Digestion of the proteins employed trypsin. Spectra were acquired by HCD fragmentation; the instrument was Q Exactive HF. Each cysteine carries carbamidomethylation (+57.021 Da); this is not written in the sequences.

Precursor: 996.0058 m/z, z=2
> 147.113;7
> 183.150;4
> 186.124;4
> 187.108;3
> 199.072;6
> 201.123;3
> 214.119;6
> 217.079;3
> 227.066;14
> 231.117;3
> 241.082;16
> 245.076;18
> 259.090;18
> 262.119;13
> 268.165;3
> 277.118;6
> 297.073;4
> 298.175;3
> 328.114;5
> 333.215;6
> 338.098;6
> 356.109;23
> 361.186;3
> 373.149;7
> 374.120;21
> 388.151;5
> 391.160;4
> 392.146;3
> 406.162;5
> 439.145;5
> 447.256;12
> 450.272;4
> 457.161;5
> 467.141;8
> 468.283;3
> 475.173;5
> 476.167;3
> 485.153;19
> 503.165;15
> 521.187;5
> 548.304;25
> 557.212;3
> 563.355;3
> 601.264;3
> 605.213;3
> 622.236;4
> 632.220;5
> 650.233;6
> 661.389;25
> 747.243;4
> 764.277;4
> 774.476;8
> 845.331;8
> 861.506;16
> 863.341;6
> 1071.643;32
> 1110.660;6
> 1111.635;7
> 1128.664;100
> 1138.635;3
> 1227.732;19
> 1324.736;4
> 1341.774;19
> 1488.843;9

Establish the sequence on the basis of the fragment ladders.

Precursor m/z = 996.0058, charge = 2+, neutral mass = 1989.997 Da.

y-ion ladder, read starting at the C-terminus, from H2O plus a proton (19.018):
y1 147.113: +128.095 = K
y3 333.215: +186.102 = a gap that could be S + V
y4 447.256: +114.041 = N
y5 548.304: +101.048 = T
y6 661.389: +113.085 = L/I
y7 774.476: +113.087 = L/I
y8 861.506: +87.030 = S
y10 1071.643: +210.137 = a gap that could be L/I + P
y11 1128.664: +57.021 = G
y12 1227.732: +99.068 = V
y13 1341.774: +114.042 = N
y14 1488.843: +147.069 = F
Final y -> MH+: 502.16 = an unresolved gap

Beginning at a proton (1.007), read the b ions from the N-terminus:
b2 245.076: +244.069 = a gap that could be D + E, or M(+15.99) + P
b3 374.120: +129.044 = E
b4 503.165: +129.045 = E
b5 650.233: +147.068 = F
b6 764.277: +114.044 = N
b7 863.341: +99.064 = V

The steps fix <244.069>EEFNVG<210.137>SLLTN<186.102>K, where a mass stands for residues that they leave open. L stands for leucine or isoleucine, which have the same mass.

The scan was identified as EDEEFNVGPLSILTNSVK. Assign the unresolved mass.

244.069 = ED (calculated 244.070)
210.137 = PL (calculated 210.137)
186.102 = SV (calculated 186.100)
Total: 1989.990 Da calculated, 1989.997 Da from the precursor.

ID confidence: 99%
Explained peaks: [(147.11, "y1"), (186.12, "int NV-CO"), (187.11, "int SV"), (201.12, "int LS"), (214.12, "int NV"), (227.07, "b2-H2O"), (241.08, "int EE-H2O"), (245.08, "b2"), (259.09, "int EE"), (262.12, "int FN"), (268.17, "int GPL"), (277.12, "int EF"), (298.18, "int PLS"), (333.22, "y3"), (356.11, "b3-H2O"), (361.19, "int FNV"), (373.15, "int EFN-H2O"), (374.12, "b3"), (388.15, "int EEF-H2O"), (391.16, "int EFN"), (406.16, "int EEF"), (447.26, "y4"), (485.15, "b4-H2O"), (503.17, "b4"), (521.19, "int DEEF"), (548.30, "y5"), (622.24, "a5"), (632.22, "b5-H2O"), (650.23, "b5"), (661.39, "y6"), (747.24, "b6-NH3"), (764.28, "b6"), (774.48, "y7"), (845.33, "b7-H2O"), (861.51, "y8"), (863.34, "b7"), (1071.64, "y10"), (1110.66, "y11-H2O"), (1111.64, "y11-NH3"), (1128.66, "y11"), (1227.73, "y12"), (1341.77, "y13"), (1488.84, "y14")]